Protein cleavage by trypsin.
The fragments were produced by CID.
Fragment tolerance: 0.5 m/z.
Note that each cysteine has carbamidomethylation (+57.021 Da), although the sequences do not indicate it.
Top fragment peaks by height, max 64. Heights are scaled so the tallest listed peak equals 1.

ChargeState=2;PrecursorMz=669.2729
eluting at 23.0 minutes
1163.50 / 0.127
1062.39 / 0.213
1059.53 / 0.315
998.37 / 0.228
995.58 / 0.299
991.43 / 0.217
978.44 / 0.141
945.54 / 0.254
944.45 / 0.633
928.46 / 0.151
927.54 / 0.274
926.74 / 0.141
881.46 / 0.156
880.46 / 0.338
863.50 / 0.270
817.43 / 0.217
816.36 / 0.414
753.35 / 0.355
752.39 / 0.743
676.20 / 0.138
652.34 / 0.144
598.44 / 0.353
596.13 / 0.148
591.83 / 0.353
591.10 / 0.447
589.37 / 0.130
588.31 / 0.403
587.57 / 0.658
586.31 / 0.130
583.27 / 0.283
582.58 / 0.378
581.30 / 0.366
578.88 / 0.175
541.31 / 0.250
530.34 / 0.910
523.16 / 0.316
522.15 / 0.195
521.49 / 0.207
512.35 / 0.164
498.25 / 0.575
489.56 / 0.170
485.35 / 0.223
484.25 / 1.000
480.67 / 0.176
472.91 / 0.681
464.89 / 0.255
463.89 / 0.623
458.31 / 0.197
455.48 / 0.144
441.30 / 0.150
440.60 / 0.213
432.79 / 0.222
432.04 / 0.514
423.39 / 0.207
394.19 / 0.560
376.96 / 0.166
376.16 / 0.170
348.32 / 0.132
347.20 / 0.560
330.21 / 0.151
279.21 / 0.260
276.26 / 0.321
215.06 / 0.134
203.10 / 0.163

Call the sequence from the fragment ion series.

The precursor's neutral mass is 1336.531 Da, given m/z 669.2729 and charge 2+.

y ladder, read from the C-terminal end, beginning with water plus a proton (19.018):
y2 276.26: +257.24 = perhaps A + W, or C(+57.02) + P, or E + K/Q, or R + T (order unknown)
y3 347.20: +70.94 = A
y4 484.25: +137.05 = H
y5 598.44: +114.19 = N
y7 816.36: +217.92 = perhaps A + F, or A + M(+15.99), or M + S (order unknown)
y8 944.45: +128.09 = K/Q
y9 1059.53: +115.08 = D
Intact peptide (MH+) less the final y ion: 278.01 = perhaps D + Y, or F + M, or M + M(+15.99) (order unknown)

For the b series, read from the N-terminus and start from a proton (1.007):
b2 279.21: +278.20 = perhaps D + Y, or F + M, or M + M(+15.99) (order unknown)
b3 394.19: +114.98 = D
b4 522.15: +127.96 = K/Q
b? 991.43: +469.28 = a gap, not read here
b? 1062.39: +70.96 = A
b? 1163.50: +101.11 = T
Mass difference, last b ion to MH+ minus H2O: 156.03 = R

The steps fix [278.20]D(K/Q)[217.92]NHATR, where a mass stands for residues that they leave open.

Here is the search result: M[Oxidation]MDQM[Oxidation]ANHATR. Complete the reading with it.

M[Oxidation]M weighs 278.076, for the gap of 278.20.
M[Oxidation]A weighs 218.073, for the gap of 217.92.
Its calculated mass is 1336.532 Da, and the precursor gives 1336.531.

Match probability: 90%
Other contenders: MM[Oxidation]DQM[Oxidation]ANHATR 10%
Matched peaks, assuming the first: {"y2": 276.26, "b2": 279.21, "y3-NH3": 330.21, "y3": 347.20, "b3-H2O": 376.16, "b3": 394.19, "y8++": 472.91, "y4": 484.25, "y4 13C": 485.35, "b4": 522.15, "y9++": 530.34, "y5": 598.44, "y7": 816.36, "y7 13C": 817.43, "y8": 944.45, "y8 13C": 945.54, "b8": 991.43, "y9": 1059.53, "b9": 1062.39, "b10": 1163.50}